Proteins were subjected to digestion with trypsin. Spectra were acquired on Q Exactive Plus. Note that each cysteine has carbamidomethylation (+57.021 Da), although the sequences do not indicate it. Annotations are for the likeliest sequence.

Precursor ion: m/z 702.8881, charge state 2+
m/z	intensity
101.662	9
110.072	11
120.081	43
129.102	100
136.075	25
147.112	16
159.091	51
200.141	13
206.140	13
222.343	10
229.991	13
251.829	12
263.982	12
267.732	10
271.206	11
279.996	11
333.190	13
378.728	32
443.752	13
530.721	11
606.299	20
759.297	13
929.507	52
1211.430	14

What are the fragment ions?
147.112 is y1 +K, 333.190 is y2 +W, 606.299 is y4 +SW, 200.141 is b2 +KA, 443.752 is b8^2, 129.102 is y1-18, 120.081 is immonium F, 159.091 is immonium W

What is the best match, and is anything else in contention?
{"KAFEPLLSWWK": 0.99}

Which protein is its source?
Putative heat shock protein 90 (TGGT1_244560, S7VTT7), residues 667 to 677.

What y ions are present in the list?
y1, y2 and y4.